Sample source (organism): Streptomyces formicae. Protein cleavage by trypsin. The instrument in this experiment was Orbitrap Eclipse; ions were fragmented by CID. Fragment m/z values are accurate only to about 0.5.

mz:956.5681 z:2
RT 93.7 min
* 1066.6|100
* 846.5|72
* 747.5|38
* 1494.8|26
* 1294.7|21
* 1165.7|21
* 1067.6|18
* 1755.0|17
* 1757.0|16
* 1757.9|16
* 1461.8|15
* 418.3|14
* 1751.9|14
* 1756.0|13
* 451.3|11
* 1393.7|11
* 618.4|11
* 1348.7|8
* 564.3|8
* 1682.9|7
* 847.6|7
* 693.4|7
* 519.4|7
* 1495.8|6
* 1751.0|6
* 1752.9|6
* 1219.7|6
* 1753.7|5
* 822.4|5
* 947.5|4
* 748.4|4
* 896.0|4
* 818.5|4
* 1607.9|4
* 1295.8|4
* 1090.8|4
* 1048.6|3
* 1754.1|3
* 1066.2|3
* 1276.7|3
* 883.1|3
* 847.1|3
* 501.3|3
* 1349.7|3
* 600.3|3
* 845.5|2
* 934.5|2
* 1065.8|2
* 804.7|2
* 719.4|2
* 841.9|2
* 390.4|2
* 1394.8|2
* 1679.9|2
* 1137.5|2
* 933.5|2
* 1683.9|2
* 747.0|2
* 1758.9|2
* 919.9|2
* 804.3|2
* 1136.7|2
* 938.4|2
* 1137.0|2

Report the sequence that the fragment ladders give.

Precursor record: m/z 956.5681 | charge 2+ | neutral mass 1911.122 Da.

y series, C-terminal end first, starting from the mass of water plus a proton (19.018):
y1 451.3: +432.3 = K(+304.21)
y2 564.3: +113.0 = L/I
y3 693.4: +129.1 = E
y4 822.4: +129.0 = E
y6 1066.6: +244.2 = possibly D + E, or F + P, or L/I + M, or M(+15.99) + P (order not shown)
y7 1165.7: +99.1 = V
y8 1294.7: +129.0 = E
y9 1393.7: +99.0 = V
y10 1494.8: +101.1 = T
Last y -> MH+ (whole peptide): 417.3 = L/I with the terminal +304.21

Beginning at a proton (1.007), read the b ions from the N-terminus:
b1 418.3: +417.3 = L/I with the terminal +304.21
b2 519.4: +101.1 = T
b3 618.4: +99.0 = V
b4 747.5: +129.1 = E
b5 846.5: +99.0 = V
b7 1090.8: +244.3 = possibly D + E, or F + P, or L/I + M, or M(+15.99) + P (order not shown)
b8 1219.7: +128.9 = E
b9 1348.7: +129.0 = E
b10 1461.8: +113.1 = L/I
Delta mass, final b ion to full peptide (MH+ minus water): 432.3 = K(+304.21)

What the steps support is [+304.2071]-LTVEV[244.3]EELK[+304.2071]; they leave the rest open. Any L could be I.

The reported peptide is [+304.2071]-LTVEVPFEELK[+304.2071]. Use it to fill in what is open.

244.3 Da is PF, whose residues add up to 244.121.
Its calculated mass is 1911.121 Da, and the precursor gives 1911.122.

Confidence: 0.99
Matched peaks:
451.3 → y_1
564.3 → y_2
693.4 → y_3
822.4 → y_4
1066.6 → y_6
1165.7 → y_7
1294.7 → y_8
1393.7 → y_9
1494.8 → y_10
418.3 → b_1
519.4 → b_2
618.4 → b_3
747.5 → b_4
846.5 → b_5
1090.8 → b_7
1219.7 → b_8
1348.7 → b_9
1461.8 → b_10
1048.6 → y_6-H2O
1276.7 → y_8-H2O
501.3 → b_2-H2O
600.3 → b_3-H2O
390.4 → a_1
719.4 → a_4
818.5 → a_5
947.5 → p-H2O++
748.4 → b_4 13C
1067.6 → y_6 13C
1295.8 → y_8 13C
1349.7 → b_9 13C
1394.8 → y_9 13C
1495.8 → y_10 13C